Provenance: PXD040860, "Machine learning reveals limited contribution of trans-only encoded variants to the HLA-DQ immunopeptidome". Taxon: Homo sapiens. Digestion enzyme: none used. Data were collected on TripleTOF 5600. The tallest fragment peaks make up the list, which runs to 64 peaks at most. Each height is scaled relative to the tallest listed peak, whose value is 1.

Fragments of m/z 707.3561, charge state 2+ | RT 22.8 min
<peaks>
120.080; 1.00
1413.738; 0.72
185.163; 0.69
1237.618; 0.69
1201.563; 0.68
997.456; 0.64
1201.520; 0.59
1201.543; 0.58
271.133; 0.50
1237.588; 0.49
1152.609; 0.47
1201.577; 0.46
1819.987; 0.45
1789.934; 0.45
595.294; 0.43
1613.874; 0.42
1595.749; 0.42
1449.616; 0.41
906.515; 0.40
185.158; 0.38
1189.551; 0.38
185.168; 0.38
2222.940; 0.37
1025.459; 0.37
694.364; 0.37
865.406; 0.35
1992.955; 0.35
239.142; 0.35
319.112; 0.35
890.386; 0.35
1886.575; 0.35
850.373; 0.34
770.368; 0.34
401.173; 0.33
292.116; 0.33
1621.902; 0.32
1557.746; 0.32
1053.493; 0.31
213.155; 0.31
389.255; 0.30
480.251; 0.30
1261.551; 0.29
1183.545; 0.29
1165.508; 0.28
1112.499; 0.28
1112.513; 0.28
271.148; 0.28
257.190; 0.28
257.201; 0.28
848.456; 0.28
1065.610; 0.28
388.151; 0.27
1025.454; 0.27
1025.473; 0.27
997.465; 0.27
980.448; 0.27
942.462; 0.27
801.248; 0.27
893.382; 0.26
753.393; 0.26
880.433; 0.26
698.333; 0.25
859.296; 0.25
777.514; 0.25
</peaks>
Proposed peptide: VIGFFKDVESDSA
Posterior probability: 0.99
Lower-ranked matches: none found
PTMs: none; Mass error: +10.8 ppm; Bond coverage: 5 of 12; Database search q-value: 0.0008; Protein: Protein disulfide-isomerase (P4HB, P07237); Taxon: Homo sapiens; Measured neutral mass: 1412.698 Da; Stretches of unproven order: V1-I2, G3-F4, F5-V8, E9-S10, S12-A13
Matched peaks:
120.080	imm(F)
185.163	a2
292.116	y3
906.515	b8
997.456	y9
1183.545	y11-H2O
1201.543	y11
1237.618	b11